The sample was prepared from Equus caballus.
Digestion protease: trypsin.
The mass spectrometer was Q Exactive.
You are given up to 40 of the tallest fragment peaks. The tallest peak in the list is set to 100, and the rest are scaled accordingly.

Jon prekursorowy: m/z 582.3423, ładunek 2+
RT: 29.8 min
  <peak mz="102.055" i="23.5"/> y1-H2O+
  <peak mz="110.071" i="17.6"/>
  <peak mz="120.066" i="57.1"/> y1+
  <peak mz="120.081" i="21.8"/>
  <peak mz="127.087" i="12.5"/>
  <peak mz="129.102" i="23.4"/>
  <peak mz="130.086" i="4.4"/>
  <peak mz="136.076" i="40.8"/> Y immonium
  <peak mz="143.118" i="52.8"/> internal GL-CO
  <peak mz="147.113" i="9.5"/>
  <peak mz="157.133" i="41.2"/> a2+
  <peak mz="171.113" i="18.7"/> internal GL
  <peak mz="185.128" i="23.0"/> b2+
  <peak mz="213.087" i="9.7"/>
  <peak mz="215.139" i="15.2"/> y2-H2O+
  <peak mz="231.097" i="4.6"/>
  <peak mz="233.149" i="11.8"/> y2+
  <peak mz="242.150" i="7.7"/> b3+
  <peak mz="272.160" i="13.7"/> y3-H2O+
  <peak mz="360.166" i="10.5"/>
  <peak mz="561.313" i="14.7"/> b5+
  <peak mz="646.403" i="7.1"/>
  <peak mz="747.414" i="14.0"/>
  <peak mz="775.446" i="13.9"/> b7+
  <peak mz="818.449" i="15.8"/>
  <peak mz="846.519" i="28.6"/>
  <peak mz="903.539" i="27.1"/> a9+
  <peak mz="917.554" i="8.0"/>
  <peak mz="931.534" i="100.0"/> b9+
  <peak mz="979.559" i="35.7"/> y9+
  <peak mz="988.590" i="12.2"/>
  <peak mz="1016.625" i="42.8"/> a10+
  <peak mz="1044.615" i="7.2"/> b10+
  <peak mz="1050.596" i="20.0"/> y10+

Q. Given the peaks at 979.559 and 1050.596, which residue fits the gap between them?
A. The difference is 71.037, which corresponds to alanine (A), residue mass 71.037.

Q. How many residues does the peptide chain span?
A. The peptide is 11 residues long.

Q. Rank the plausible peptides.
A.
#1 IAGYRLTVGLT - high

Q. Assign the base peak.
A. It is b9+ at m/z 931.534: the first 9 residues (IAGYRLTVG), charge 1+.

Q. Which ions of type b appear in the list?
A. b2, b3, b5, b7, b9 and b10.

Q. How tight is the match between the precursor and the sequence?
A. The m/z calculates to 582.3428, so the error is -0.8 ppm.